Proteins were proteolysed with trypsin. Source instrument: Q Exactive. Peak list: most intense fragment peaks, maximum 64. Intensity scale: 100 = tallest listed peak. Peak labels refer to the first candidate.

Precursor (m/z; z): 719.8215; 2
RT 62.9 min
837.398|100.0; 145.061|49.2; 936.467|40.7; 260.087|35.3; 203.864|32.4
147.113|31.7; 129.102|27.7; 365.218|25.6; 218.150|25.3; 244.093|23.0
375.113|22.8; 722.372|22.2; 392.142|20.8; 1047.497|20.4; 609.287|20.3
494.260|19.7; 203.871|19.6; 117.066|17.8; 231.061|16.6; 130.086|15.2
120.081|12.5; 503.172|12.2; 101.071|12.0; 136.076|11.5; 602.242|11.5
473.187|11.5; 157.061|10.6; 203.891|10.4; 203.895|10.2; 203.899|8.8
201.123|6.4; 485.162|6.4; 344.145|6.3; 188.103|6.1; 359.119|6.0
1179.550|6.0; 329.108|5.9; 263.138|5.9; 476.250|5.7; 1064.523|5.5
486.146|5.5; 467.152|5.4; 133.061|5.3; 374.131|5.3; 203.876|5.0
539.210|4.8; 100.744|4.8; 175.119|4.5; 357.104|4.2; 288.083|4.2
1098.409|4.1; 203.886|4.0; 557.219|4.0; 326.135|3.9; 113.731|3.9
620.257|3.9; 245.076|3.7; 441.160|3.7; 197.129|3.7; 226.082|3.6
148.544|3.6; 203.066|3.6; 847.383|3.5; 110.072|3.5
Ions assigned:
ion	m/z
y1	147.113
y2	218.150
y3	365.218
y4	494.260
y5	609.287
y6	722.372
y7	837.398
y8	936.467
y9	1064.523
y10	1179.550
b2	145.061
b3	260.087
b4	375.113
b5	503.172
b6	602.242
y1-H2O	129.102
y1-NH3	130.086
y2-NH3	201.123
y4-H2O	476.250
y9-NH3	1047.497
b4-H2O	357.104
b5-H2O	485.162
b5-NH3	486.146
a2	117.066
DD-CO internal	203.066
DD internal	231.061
DQ internal	244.093
DE internal	245.076
GDD internal	288.083
DLD internal	344.145
DDQ internal	359.119
DEF internal	392.142
DLDE internal	473.187
immonium Q	101.071
immonium F	120.081
Call: SGDDQVDLDEFAK, confident, 99%
Modified residues: none
Elemental formula: C60H91N15O26
Intensity explained: 77%
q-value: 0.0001
Observed mass: 1437.628 Da
Residues the ladder does not order: S1-G2